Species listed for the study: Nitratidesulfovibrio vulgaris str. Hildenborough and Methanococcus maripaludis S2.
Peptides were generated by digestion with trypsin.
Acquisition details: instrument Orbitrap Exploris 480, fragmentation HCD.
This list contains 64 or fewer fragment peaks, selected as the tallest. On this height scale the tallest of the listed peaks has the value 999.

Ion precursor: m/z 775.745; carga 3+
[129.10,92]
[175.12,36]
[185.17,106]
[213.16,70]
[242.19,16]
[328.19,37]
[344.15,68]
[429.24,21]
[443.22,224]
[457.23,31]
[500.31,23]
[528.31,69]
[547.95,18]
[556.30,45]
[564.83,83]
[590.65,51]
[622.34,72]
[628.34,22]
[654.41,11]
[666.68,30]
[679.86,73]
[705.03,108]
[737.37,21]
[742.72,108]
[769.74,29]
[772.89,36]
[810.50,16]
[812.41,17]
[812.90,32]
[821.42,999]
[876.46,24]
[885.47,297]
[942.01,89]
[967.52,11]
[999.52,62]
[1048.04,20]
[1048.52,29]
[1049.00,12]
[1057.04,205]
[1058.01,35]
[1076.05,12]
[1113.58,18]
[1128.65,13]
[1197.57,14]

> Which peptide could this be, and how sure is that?
1. VLDDIKPADDDETAGVNIIRR (almost certain)

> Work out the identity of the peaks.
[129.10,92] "?"
[175.12,36] "y1"
[185.17,106] "a2"
[213.16,70] "b2"
[242.19,16] "int(IK)"
[328.19,37] "b3"
[344.15,68] "int(LDD)"
[429.24,21] "?"
[443.22,224] "b4"
[457.23,31] "int(LDDI)"
[500.31,23] "y9++"
[528.31,69] "a5"
[547.95,18] "?"
[556.30,45] "b5"
[564.83,83] "y10++"
[590.65,51] "?"
[622.34,72] "y11++"
[628.34,22] "?"
[654.41,11] "y5-NH3"
[666.68,30] "y18+++"
[679.86,73] "y12++"
[705.03,108] "y19+++"
[737.37,21] "y13++"
[742.72,108] "y20+++"
[769.74,29] "p-H2O+++"
[772.89,36] "y14++"
[810.50,16] "y7-NH3"
[812.41,17] "y15-H2O++"
[812.90,32] "y15-NH3++"
[821.42,999] "y15++"
[876.46,24] "y16-H2O++"
[885.47,297] "y16++"
[942.01,89] "y17++"
[967.52,11] "b9"
[999.52,62] "y18++"
[1048.04,20] "y19-H2O++"
[1048.52,29] "y19-NH3++"
[1049.00,12] "?"
[1057.04,205] "y19++"
[1058.01,35] "?"
[1076.05,12] "b20++"
[1113.58,18] "y20++"
[1128.65,13] "y10"
[1197.57,14] "b11"